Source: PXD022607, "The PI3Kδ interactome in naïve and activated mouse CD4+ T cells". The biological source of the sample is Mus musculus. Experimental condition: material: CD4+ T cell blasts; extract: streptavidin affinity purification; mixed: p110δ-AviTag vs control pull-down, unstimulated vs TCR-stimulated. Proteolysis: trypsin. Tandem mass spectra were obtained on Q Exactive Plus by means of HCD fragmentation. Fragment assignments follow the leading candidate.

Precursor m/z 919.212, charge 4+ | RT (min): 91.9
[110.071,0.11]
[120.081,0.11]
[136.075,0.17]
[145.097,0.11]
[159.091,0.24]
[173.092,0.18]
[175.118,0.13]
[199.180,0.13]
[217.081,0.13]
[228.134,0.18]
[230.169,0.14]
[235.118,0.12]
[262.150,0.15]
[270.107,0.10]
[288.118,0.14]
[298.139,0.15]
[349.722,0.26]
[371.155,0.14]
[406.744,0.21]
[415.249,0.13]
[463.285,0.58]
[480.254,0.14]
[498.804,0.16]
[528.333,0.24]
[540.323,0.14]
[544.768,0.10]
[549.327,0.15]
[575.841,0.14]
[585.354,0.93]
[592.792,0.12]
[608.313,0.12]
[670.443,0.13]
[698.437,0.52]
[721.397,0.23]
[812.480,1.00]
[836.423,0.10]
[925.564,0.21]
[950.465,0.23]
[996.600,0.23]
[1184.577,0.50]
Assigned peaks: 110.071 -> immonium H | 120.081 -> immonium F | 136.075 -> immonium Y | 145.097 -> AT-CO internal | 159.091 -> immonium W | 173.092 -> AT internal | 175.118 -> y1 | 217.081 -> DT internal | 228.134 -> IN internal | 230.169 -> intact tag | 235.118 -> PH internal | 262.150 -> y2 | 270.107 -> TAD-H2O internal | 288.118 -> TAD internal | 415.249 -> b3 | 480.254 -> y4 | 528.333 -> b4 | 585.354 -> b5 | 592.792 -> y10++ | 608.313 -> y5 | 670.443 -> a6 | 698.437 -> b6 | 721.397 -> y6 | 812.480 -> b7 | 836.423 -> y7 | 925.564 -> b8 | 950.465 -> y8 | 996.600 -> b9 | 1184.577 -> y10
Peptide matches: {"[+229.1629]-AGGLGINLATADTVIIYDSDWNPHNDIQAFSR": "90%"}
Monoisotopic mass: 3672.8375 Da
Cleavages seen: 15 of 31
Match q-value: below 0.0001